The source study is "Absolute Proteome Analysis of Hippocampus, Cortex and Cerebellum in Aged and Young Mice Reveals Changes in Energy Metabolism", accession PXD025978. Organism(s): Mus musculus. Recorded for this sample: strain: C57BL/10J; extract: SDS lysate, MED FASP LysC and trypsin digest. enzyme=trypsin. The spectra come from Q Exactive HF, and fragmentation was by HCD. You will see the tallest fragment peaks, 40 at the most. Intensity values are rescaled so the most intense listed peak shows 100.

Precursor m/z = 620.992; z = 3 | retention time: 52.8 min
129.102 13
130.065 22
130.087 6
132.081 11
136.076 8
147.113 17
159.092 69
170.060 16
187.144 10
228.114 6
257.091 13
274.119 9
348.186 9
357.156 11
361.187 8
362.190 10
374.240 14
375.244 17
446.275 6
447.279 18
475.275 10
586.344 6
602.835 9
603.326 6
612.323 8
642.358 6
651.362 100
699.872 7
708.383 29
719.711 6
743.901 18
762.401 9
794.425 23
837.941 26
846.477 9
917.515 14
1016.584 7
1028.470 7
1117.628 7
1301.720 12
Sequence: WSTANPSTVAGRVSVGGSK
Estimated confidence: near certain
Molecular formula: C79H129N25O27 | Theoretical neutral mass: 1859.9490 Da | Share of listed intensity explained: 65% | Protein's organism: Mus musculus | Precursor neutral mass: 1859.954 Da
Peak assignments:
| m/z | ion |
|---|---|
| 651.362 | y14++ |
| 159.092 | immonium W |
| 708.383 | y15++ |
| 837.941 | y18++ |
| 794.425 | y17++ |
| 743.901 | y16++ |
| 147.113 | y1 |
| 917.515 | y10 |
| 129.102 | y1-H2O |
| 1301.720 | y14 |
| 357.156 | b3-H2O |
| 274.119 | b2 |
| 846.477 | y9 |
| 602.835 | y13++ |
| 348.186 | y4 |
| 1016.584 | y11 |
| 699.872 | y15-NH3++ |
| 1117.628 | y12 |
| 130.087 | y1-NH3 |
| 642.358 | y14-H2O++ |